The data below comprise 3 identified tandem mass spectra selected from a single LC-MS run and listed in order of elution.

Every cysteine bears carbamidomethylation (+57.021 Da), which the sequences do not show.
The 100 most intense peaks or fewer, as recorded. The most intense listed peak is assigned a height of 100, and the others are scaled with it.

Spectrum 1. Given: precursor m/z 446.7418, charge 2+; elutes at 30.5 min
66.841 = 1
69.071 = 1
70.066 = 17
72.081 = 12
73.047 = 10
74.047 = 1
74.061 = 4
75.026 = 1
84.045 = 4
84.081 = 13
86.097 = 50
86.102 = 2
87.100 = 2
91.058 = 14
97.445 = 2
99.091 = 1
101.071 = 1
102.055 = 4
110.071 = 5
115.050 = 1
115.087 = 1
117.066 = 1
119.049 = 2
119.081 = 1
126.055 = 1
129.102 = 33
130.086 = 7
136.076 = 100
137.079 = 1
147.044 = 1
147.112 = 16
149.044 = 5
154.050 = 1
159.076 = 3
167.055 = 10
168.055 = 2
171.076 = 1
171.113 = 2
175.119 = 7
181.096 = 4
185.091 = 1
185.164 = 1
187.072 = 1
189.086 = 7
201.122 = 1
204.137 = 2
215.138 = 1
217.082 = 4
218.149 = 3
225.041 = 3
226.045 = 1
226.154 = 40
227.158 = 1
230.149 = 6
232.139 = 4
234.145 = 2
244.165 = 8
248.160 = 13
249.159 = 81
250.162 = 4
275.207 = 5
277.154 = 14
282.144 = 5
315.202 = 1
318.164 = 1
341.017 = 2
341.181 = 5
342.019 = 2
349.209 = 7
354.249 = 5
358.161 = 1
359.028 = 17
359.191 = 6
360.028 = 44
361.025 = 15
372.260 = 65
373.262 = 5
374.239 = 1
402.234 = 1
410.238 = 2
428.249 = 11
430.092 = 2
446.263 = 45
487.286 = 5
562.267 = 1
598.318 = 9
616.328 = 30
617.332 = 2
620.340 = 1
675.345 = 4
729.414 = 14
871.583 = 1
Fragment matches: 147.11 = y1 +K, 275.21 = y2 +K, 372.26 = y3 +P, 487.29 = y4 +D, 616.33 = y5 +E, 729.41 = y6 +I, 277.15 = b2 +YI, 129.10 = y1-H2O, 130.09 = y1-NH3, 354.25 = y3-H2O, 598.32 = y5-H2O, 249.16 = a2, 226.15 = internal PK, 341.18 = internal DPK, 358.16 = internal IED, 70.07 = imm. P, 84.05 = imm. E-H2O, 84.08 = imm. K-NH3, 86.10 = imm. L/I, 102.06 = imm. E, 136.08 = imm. Y, 87.10 = imm. L/I M+1, 137.08 = imm. Y M+1, 227.16 = internal PK M+1, 250.16 = a2 M+1, 373.26 = y3 M+1, 617.33 = y5 M+1
Sequence: YIEDPKK
Conf.: 99%
Alternative assignments: none in contention
Modified residues: none
Backbone bonds with an ion: 6 of 6
Order taken from the database: none

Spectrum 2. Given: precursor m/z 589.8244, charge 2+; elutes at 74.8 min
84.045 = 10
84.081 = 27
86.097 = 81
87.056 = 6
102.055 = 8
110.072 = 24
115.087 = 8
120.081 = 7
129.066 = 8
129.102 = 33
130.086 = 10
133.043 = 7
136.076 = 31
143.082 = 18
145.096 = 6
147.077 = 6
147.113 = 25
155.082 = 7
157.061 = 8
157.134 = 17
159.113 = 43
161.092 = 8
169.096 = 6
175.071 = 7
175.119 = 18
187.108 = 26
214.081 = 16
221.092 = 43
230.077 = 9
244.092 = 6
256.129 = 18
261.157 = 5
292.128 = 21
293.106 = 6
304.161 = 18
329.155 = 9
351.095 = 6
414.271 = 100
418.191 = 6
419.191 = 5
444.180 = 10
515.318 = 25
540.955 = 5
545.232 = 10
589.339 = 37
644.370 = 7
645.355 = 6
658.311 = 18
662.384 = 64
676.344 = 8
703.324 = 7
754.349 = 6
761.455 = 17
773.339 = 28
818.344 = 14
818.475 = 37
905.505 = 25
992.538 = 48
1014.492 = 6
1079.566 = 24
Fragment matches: 147.11 = y1 +K, 414.27 = y4 +PGI, 515.32 = y5 +T, 662.38 = y6 +F, 761.46 = y7 +V, 818.48 = y8 +G, 905.51 = y9 +S, 992.54 = y10 +S, 1079.57 = y11 +S, 187.11 = b2 +VS, 418.19 = b5 +SSG, 129.10 = y1-H2O, 130.09 = y1-NH3, 644.37 = y6-H2O, 645.36 = y6-NH3, 169.10 = b2-H2O, 256.13 = b3-H2O, 159.11 = a2, 147.08 = internal SS-CO, 155.08 = internal PG, 157.06 = internal SS-H2O, 175.07 = internal SS, 84.08 = imm. K-NH3, 86.10 = imm. L/I, 120.08 = imm. F
Sequence: VSSSGVFTPGIK
Conf.: 99%
Alternative assignments: none in contention
Modified residues: none
Backbone bonds with an ion: 9 of 11
Order taken from the database: P9-I11

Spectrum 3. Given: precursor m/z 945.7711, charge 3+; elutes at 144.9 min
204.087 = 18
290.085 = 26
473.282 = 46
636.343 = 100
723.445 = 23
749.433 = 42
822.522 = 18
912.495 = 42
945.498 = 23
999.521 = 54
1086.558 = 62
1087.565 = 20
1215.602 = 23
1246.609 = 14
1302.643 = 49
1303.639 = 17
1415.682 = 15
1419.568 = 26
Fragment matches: 473.28 = y4, 636.34 = y5 +Y, 749.43 = y6 +I, 912.50 = y7 +Y, 999.52 = y8 +S, 1086.56 = y9 +S, 1215.60 = y10 +E, 1302.64 = y11 +S, 1419.57 = b13, 1087.57 = y9 M+1, 1303.64 = y11 M+1
Sequence: TCSASDIHIDN(deam)GFLSESSYIYALNR as its M+1 isotope
Conf.: 90%
Alternative assignments: none in contention
Modified residues: deamidation on N11
Backbone bonds with an ion: 9 of 24
Order taken from the database: T1-F13, A22-R25

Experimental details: Digested with trypsin. Instrument of acquisition: Q Exactive Plus.